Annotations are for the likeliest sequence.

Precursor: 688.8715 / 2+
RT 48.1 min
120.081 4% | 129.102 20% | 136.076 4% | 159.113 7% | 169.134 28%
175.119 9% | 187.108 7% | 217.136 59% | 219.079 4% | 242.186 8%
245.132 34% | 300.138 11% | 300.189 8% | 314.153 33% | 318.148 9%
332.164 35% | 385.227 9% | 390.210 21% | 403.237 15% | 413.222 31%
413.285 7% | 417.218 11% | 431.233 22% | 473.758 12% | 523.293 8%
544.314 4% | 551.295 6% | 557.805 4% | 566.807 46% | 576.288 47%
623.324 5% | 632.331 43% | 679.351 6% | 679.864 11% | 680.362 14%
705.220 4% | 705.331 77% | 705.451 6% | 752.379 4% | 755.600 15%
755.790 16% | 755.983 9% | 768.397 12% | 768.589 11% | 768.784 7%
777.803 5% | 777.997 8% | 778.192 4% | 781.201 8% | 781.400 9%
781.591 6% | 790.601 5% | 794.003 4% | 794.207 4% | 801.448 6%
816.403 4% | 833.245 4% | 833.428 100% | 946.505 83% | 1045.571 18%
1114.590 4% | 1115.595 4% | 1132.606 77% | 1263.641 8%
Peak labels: y1 (175.119); y4 (390.210); y5 (576.288); y6 (705.331); y7 (833.428); y7++ (417.218); y8 (946.505); y8++ (473.758); y9 (1045.571); y9++ (523.293); y10 (1132.606); y10++ (566.807); y11 (1263.641); y11++ (632.331); b2 (245.132); b3 (332.164); b4 (431.233); b5 (544.314); b7 (801.448); y7-NH3 (816.403); y10-H2O (1114.590); y10-NH3 (1115.595); y10-H2O++ (557.805); y11-H2O++ (623.324); b3-H2O (314.153); b4-H2O (413.222); a2 (217.136); a4 (403.237); precursor-H2O++ (679.864); precursor-NH3++ (680.362); internal SV-CO (159.113); internal SV (187.108); internal MS (219.079); internal IK (242.186); internal MSV-H2O (300.138); internal SVI (300.189); internal MSV (318.148)
Possible sequences:
* IMSVIKEWGTGR, probability 0.99
Modifications: none
Chemical formula: C61H101N17O17S
Theoretical neutral mass: 1375.7282 Da
Matched intensity: 80%
Cleavages seen: 9 of 11
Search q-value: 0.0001
From protein: Sarcoplasmic/endoplasmic reticulum calcium ATPase 1 (Atp2a1, Q8R429)
Residues: 545-556
Neutral mass: 1375.728 Da

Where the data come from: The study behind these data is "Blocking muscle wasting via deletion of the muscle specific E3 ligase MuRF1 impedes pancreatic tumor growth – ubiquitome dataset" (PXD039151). Origin (species): Mus musculus. Sample details: material: tibialis anterior muscle (pooled); extract: diGly (K-ε-GG) ubiquitin remnant peptide enrichment. Digestion: trypsin. Instrument: Orbitrap Fusion Lumos; fragmentation: HCD.